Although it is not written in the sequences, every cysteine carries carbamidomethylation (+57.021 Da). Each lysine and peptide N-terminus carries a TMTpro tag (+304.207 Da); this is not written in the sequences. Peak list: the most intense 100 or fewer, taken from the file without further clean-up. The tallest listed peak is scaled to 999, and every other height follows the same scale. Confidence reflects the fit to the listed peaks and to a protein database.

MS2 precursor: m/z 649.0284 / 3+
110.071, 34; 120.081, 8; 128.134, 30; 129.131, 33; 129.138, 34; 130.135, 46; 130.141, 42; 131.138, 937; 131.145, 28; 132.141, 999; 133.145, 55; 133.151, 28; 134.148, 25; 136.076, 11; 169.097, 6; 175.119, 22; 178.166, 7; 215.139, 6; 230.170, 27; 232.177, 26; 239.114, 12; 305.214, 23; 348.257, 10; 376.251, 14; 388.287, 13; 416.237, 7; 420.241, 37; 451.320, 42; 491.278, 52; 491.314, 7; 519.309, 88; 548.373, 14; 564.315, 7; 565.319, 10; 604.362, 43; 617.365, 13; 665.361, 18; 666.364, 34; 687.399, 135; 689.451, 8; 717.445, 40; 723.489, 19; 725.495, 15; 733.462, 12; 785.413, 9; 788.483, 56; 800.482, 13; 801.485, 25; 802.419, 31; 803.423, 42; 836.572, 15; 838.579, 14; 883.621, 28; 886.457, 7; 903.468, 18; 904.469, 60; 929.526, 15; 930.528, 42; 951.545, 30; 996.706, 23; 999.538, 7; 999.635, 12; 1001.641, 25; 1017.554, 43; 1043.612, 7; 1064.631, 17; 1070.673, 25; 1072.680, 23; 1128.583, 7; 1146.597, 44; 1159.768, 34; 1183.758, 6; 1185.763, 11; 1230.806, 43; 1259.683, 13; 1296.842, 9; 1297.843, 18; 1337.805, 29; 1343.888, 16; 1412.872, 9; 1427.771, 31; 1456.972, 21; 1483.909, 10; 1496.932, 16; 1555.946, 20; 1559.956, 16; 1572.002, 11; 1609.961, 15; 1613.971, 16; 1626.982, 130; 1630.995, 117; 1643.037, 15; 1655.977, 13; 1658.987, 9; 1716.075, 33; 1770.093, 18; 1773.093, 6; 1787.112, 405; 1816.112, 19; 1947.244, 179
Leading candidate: DVPAIEITHTFLER 99%
Modified residues: only the fixed ones | Calculated monoisotopic mass: 1944.0641 Da | Precursor mass error: -0.4 ppm | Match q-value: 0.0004 | Taxon: Rattus norvegicus | Measured neutral mass: 1944.063 Da | Residues the ladder does not order: P3-A4, F11-E13
Fragment assignments: 110.071 imm. H, 120.081 imm. F, 128.134 tag reporter, 129.131 tag reporter, 129.138 tag reporter, 130.135 tag reporter, 130.141 tag reporter, 131.138 tag reporter, 131.145 tag reporter, 132.141 tag reporter, 133.145 tag reporter, 133.151 tag reporter, 134.148 tag reporter, 175.119 y(1), 305.214 cleaved tag, 420.241 b(1), 491.314 a(2), 519.309 b(2), 564.315 y(4), 665.361 y(5), 687.399 b(4), 800.482 b(5), 802.419 y(6), 903.468 y(7), 929.526 b(6)

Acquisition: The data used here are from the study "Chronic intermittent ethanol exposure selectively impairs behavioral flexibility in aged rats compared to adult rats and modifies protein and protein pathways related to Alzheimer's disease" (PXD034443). The biological material was derived from Rattus norvegicus. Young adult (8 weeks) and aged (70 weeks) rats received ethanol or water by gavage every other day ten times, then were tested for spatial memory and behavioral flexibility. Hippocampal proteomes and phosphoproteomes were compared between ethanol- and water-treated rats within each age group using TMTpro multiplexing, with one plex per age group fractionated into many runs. Sample details: material: hippocampus; time: aged (70 weeks old at start); tmt mix: ethanol gavage and water gavage rats; fraction: 23. The digestion used trypsin. The measurements were made on Q Exactive HF.